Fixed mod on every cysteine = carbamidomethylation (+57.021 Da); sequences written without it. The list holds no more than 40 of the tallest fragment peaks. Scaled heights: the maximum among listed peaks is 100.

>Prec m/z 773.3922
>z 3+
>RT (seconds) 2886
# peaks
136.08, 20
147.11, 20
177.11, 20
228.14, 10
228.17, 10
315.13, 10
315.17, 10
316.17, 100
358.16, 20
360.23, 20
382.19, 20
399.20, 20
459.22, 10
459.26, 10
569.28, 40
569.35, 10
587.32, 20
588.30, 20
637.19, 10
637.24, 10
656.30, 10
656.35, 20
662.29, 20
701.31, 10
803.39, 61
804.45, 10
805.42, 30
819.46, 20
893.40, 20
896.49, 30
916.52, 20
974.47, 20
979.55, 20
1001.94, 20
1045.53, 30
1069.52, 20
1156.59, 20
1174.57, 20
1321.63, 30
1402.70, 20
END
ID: IMALPLQETFEELFSSTFSK
Assignment confidence: high, 90%
Modifications: none; Molecular formula: C107H164N22O33S; Backbone bonds with an ion: 9 of 19; Neutral mass: 2317.155 Da
Annotation: 147.11 y1, 316.17 b3, 569.28 y5, 803.39 y7, 896.49 b8, 979.55 b9-H2O, 1045.53 y9, 1174.57 y10, 1321.63 y11, 1402.70 b12

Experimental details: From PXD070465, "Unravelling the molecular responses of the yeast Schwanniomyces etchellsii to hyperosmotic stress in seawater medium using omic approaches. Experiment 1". Recorded for this sample: organism: Schwanniomyces etchellsii; strain: CECT 11406; material: yeast cells. Proteolytic enzyme: trypsin. Instrument | TripleTOF 6600+.